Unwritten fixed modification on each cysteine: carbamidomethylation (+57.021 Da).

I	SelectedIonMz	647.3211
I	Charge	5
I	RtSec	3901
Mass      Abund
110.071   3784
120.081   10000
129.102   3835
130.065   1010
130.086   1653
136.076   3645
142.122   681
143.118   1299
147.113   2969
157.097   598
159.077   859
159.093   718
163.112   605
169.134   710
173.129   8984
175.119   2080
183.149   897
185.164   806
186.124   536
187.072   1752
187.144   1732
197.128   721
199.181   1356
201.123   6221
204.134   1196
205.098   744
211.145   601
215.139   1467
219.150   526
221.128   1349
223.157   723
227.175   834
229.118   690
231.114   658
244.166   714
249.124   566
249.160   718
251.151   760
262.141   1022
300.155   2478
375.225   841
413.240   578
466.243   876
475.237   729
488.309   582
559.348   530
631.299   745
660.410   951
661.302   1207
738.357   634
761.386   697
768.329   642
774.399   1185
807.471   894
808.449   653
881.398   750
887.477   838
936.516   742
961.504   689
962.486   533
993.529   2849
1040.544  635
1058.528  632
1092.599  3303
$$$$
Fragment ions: 120.08 Imm-F; 129.10 y1-H2O+; 110.07 Imm-H; 147.11 y1+; 187.14 a2+; 130.09 y1-NH3+; 215.14 b2+; 774.40 y14-NH3++; 197.13 y3++; 1058.53 y19++
Best hit: LTFGESLMTHAMTFTAVSEKDDRDGVFVK
Confidence: 60%
Another precursor seems to contribute: TVVGEFTALLDK/2 at m/z 646.86, with 201.12 b2+; 262.14 y2+; 375.23 y3+; 488.31 y4+; 559.35 y5+; 993.53 y9+; 1092.60 y10+

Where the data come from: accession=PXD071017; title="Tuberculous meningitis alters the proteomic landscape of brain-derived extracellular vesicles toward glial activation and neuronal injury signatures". Taxon: Oryctolagus cuniculus. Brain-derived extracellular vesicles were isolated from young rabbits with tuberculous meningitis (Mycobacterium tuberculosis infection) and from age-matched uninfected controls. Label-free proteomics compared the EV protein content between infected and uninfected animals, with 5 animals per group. The proteins were cleaved with trypsin. The spectra were recorded on Orbitrap Exploris 240.